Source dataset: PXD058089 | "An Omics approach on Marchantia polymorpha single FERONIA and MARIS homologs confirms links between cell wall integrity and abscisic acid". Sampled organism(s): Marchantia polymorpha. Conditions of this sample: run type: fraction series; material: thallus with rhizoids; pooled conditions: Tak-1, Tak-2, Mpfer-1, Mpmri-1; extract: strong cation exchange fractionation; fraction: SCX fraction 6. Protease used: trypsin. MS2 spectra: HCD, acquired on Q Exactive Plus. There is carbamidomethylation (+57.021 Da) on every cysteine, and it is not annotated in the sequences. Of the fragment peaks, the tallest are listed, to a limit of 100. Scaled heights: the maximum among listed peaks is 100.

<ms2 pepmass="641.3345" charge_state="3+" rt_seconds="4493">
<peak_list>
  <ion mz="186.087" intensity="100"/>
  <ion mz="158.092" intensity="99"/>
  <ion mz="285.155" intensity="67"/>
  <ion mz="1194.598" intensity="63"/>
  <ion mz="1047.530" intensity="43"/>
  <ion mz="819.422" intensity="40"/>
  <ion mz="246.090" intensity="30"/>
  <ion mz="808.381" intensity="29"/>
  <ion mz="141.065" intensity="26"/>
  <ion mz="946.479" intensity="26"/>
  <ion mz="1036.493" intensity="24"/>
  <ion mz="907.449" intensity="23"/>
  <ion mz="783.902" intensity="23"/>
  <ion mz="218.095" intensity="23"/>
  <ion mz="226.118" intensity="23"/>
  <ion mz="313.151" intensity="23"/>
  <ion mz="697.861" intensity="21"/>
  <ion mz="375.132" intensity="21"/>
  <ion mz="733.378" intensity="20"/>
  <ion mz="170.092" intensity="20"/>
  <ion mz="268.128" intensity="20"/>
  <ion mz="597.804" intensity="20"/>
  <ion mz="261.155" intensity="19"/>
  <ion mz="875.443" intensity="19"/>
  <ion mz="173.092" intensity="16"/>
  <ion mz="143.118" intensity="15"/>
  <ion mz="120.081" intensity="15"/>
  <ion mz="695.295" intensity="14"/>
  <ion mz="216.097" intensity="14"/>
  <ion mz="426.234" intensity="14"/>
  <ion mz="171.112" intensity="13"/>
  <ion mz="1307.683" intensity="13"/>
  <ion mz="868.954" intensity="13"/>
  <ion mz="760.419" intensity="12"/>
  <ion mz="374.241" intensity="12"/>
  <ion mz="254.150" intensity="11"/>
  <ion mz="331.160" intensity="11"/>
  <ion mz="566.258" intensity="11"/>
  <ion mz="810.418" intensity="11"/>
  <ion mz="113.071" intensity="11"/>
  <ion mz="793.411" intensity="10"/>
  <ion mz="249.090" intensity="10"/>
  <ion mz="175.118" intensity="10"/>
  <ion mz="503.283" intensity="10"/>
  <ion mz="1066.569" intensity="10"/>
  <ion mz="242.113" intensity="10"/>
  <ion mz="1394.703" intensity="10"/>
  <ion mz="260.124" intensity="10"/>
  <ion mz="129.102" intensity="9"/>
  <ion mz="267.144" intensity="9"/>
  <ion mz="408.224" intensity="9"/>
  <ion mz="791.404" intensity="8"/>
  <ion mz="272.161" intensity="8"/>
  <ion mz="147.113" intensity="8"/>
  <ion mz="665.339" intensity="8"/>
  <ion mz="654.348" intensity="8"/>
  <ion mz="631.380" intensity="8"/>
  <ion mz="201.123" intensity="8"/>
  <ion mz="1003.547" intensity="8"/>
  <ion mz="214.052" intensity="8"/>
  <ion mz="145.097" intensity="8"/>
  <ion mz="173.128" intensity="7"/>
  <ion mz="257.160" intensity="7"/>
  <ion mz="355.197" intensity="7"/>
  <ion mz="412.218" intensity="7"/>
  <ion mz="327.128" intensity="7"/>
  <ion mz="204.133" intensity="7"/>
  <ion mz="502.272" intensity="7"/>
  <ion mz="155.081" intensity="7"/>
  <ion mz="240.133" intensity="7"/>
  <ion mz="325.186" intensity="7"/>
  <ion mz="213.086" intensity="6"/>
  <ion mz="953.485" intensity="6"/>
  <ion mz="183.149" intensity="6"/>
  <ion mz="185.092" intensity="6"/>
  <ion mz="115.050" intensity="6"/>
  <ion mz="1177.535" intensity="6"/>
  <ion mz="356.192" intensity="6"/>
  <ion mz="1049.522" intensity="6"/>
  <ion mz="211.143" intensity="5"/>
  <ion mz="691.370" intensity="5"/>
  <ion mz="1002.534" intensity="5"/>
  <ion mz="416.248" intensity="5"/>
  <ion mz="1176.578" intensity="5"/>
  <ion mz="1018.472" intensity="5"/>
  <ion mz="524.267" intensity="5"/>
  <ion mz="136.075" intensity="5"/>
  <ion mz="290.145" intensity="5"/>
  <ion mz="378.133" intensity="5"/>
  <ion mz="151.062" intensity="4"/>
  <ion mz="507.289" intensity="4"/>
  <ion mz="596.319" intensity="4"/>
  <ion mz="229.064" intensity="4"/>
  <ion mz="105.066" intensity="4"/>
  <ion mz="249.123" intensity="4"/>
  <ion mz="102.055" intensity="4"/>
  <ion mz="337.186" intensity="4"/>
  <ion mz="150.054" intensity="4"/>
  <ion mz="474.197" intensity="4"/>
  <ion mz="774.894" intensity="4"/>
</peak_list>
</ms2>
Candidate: NAVATASIFTADEKELGGK (0.99)
PTMs: none
Molecular formula: C83H136N22O30
Bond coverage: 17 of 18
Organism: Marchantia polymorpha
Measured neutral mass: 1920.982 Da
Order not shown by the fragments: N1-A2
Annotated peaks:
- 102.055: E immonium
- 115.050: internal-GG
- 120.081: F immonium
- 129.102: y1-18
- 143.118: internal-AV-28
- 145.097: internal-AT-28
- 147.113: y1
- 155.081: internal-AT-18
- 158.092: a2
- 171.112: internal-AV
- 173.092: internal-AT
- 173.128: internal-SI-28
- 186.087: b2
- 201.123: internal-SI
- 204.133: y2
- 242.113: internal-TAS-18
- 249.123: internal-FT
- 254.150: internal-VAT-18
- 257.160: a3
- 260.124: internal-TAS
- 261.155: y3
- 267.144: b3-18
- 268.128: b3-17
- 272.161: internal-VAT
- 285.155: b3
- 331.160: internal-ATAS
- 356.192: b4
- 374.241: y4
- 503.283: y5
- 524.267: y10^2+
- 597.804: y11^2+
- 631.380: y6
- 654.348: y12^2+
- 697.861: y13^2+
- 733.378: y14^2+
- 760.419: y7
- 783.902: y15^2+
- 810.418: y16-18^2+
- 819.422: y16^2+
- 868.954: y17^2+
- 875.443: y8
- 946.479: y9
- 1176.578: y11-18
- 1194.598: y11
- 1307.683: y12
- 1394.703: y13